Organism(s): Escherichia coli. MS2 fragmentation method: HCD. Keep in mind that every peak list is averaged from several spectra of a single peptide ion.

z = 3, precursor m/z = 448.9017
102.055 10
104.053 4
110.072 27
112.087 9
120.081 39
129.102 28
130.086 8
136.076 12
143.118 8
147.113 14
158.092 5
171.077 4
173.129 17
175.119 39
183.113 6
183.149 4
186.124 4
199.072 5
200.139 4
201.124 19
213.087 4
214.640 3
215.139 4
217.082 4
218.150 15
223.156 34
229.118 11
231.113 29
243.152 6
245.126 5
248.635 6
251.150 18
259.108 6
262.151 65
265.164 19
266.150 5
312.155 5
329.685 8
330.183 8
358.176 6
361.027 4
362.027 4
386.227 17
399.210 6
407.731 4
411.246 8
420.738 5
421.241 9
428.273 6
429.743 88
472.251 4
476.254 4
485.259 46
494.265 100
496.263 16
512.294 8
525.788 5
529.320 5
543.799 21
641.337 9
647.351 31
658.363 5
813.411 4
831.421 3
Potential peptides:
  E[-18.0106]FVESLETPRR 99%
Mods: cyclisation to pyroglutamate on E1
Explained intensity: 60%
Cleavages seen: 8 of 10
Fragment annotation: 494.27 -> y8++, 429.74 -> y7++, 485.26 -> y8-H2O++, 120.08 -> imm(F), 175.12 -> y1, 231.11 -> a2, 543.80 -> y9++, 201.12 -> internal SL, 265.16 -> y4++, 173.13 -> internal SL-CO, 386.23 -> y6++, 229.12 -> internal VE, 102.06 -> imm(E), 641.34 -> y5-NH3, 112.09 -> imm(R-NH3), 512.29 -> y4-NH3, 329.69 -> y5++, 411.25 -> y3-NH3, 330.18 -> a3, 259.11 -> b2, 428.27 -> y3, 183.11 -> internal SL-H2O, 358.18 -> b3, 420.74 -> y7-H2O++, 529.32 -> y4, 158.09 -> y1-NH3, 199.07 -> internal ES-H2O, 658.36 -> y5, 217.08 -> internal ES, 214.64 -> y3++